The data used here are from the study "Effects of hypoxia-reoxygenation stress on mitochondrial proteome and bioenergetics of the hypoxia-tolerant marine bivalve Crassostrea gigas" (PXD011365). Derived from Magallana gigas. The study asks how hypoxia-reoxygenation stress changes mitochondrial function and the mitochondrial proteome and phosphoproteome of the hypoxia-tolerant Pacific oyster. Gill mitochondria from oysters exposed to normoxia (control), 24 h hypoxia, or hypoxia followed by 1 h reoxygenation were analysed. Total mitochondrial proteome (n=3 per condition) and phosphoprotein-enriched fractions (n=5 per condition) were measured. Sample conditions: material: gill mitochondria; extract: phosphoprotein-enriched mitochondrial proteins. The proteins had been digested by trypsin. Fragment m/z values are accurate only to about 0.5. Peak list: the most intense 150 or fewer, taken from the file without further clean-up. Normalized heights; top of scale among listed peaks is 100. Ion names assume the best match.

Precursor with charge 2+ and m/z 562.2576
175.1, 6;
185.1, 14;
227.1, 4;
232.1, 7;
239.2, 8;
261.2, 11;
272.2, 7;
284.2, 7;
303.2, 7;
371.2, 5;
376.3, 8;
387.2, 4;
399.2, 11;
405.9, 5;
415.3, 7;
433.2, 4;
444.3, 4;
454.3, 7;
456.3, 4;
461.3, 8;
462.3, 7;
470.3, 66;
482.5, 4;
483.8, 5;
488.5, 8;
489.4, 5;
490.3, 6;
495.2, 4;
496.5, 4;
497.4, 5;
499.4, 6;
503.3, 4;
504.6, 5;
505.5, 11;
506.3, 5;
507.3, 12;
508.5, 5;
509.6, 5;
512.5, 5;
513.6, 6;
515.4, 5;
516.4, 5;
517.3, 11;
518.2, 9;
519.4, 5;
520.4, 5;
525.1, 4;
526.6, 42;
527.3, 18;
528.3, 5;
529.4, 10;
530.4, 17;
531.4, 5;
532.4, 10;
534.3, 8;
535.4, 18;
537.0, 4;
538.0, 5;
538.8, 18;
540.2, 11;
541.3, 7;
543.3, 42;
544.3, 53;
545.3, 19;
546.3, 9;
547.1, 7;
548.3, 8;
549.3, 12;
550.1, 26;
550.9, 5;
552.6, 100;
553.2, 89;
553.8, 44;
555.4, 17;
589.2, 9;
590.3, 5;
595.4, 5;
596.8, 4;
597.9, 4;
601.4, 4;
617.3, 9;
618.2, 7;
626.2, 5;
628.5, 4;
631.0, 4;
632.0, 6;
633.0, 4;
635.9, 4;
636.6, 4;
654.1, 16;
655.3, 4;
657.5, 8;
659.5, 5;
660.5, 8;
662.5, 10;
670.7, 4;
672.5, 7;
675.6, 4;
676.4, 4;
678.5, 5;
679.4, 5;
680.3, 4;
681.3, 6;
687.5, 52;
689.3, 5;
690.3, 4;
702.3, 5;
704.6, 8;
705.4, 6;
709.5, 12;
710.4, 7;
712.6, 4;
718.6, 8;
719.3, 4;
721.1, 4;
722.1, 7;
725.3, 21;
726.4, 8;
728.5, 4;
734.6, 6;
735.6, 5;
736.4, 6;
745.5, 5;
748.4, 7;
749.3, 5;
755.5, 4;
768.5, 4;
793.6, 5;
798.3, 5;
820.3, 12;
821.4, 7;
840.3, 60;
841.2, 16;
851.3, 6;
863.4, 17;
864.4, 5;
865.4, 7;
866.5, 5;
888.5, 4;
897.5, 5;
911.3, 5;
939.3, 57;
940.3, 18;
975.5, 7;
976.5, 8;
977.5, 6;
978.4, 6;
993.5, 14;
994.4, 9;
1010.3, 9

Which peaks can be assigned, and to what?
- 261.2: y2
- 376.3: y3
- 507.3: y4
- 654.1: y5
- 725.3: y6
- 840.3: y7
- 939.3: y8
- 1010.3: y9
- 185.1: b2
- 284.2: b3
- 399.2: b4
- 470.3: b5
- 617.3: b6
- 748.4: b7
- 863.4: b8
- 371.2: a4
- 589.2: a6
- 553.2: prec-H2O^2
- 726.4: y6 iso1
- 841.2: y7 iso1
- 864.4: b8 iso1
- 940.3: y8 iso1

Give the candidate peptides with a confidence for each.
- LAVDAM(ox)MDNK: 98%

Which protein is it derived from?
Uncharacterized protein (CGI_10028468, K1S2Y0), residues 310 to 319 (other genes whose proteins hold it: 1).